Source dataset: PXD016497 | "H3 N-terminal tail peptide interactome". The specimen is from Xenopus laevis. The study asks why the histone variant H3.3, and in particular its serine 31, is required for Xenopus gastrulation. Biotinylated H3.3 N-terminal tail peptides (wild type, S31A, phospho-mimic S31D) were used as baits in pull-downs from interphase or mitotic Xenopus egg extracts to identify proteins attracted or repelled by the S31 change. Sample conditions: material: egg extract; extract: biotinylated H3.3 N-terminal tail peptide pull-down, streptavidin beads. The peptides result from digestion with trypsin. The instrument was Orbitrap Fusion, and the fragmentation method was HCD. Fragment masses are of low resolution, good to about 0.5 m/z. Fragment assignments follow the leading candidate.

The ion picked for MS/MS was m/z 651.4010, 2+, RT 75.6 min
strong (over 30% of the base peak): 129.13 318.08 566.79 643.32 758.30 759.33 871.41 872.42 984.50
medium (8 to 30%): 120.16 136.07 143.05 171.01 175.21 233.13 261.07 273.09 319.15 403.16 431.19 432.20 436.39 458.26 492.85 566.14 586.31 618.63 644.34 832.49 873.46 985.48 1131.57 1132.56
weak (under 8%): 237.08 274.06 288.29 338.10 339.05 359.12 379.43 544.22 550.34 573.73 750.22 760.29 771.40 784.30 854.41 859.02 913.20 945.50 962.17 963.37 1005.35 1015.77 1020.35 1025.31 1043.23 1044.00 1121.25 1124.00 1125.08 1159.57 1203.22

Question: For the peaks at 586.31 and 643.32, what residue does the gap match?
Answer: Measured gap 57.01 versus residue mass 57.02: a match to glycine (G).

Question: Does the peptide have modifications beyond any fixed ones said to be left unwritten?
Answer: Nope.

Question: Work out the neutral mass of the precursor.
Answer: Take the m/z, subtract 1.00728, multiply what remains by 2, and you get 1300.787 Da.

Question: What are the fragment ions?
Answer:
120.16 → imm. F
143.05 → a2
171.01 → b2
175.21 → y1
288.29 → y2
318.08 → b3
403.16 → a4
431.19 → b4
432.20 → b4 iso1
436.39 → y8^2
458.26 → y4
492.85 → y9^2
544.22 → b5
566.79 → y10^2
586.31 → y5
643.32 → y6
644.34 → y6 iso1
758.30 → y7
759.33 → y7 iso1
854.41 → y8-17
871.41 → y8
872.42 → y8 iso1
984.50 → y9
985.48 → y9 iso1
1131.57 → y10

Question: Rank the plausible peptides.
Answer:
1) GLFIIDGKGILR | confident

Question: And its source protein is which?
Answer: Peroxiredoxin-2 (prdx2.L, Q6ING3), residues 132 to 143; it is shared, with other genes numbering 1.

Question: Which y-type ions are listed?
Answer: y1, y2, y4, y5, y6, y7, y8, y9 and y10.